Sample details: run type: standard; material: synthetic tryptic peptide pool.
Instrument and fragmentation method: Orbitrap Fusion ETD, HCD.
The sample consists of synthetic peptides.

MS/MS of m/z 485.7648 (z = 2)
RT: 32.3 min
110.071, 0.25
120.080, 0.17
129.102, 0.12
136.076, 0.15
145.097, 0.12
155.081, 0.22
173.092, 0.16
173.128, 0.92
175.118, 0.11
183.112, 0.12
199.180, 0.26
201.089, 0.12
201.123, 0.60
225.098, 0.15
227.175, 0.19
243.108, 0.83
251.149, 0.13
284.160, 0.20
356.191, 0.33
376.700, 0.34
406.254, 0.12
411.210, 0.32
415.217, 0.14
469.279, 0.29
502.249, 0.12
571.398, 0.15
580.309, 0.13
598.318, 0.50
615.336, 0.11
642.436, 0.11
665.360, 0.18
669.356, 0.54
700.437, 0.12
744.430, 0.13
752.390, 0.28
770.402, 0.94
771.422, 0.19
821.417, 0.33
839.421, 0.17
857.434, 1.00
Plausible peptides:
1. ISTAEILHS 0.99
Formula: C42H71N11O15; Mass error: +2.0 ppm; Matched intensity: 81%; Precursor neutral mass: 969.515 Da
Ions assigned:
110.071, 0.25 immonium H
120.080, 0.17 ?
129.102, 0.12 ?
136.076, 0.15 ?
145.097, 0.12 int(TA-CO)
155.081, 0.22 int(TA-H2O)
173.092, 0.16 int(TA)
173.128, 0.92 a_2
175.118, 0.11 ?
183.112, 0.12 b_2-H2O
199.180, 0.26 int(IL-CO)
201.089, 0.12 int(AE)
201.123, 0.60 b_2
225.098, 0.15 y_2-H2O
227.175, 0.19 int(IL)
243.108, 0.83 y_2
251.149, 0.13 int(LH)
284.160, 0.20 b_3-H2O
356.191, 0.33 y_3
376.700, 0.34 y_7-H2O^2+
406.254, 0.12 ?
411.210, 0.32 ?
415.217, 0.14 int(TAEI)
469.279, 0.29 y_4
502.249, 0.12 b_5
571.398, 0.15 ?
580.309, 0.13 y_5-H2O
598.318, 0.50 y_5
615.336, 0.11 b_6
642.436, 0.11 ?
665.360, 0.18 ?
669.356, 0.54 y_6
700.437, 0.12 ?
744.430, 0.13 ?
752.390, 0.28 y_7-H2O
770.402, 0.94 y_7
771.422, 0.19 ?
821.417, 0.33 ?
839.421, 0.17 y_8-H2O
857.434, 1.00 y_8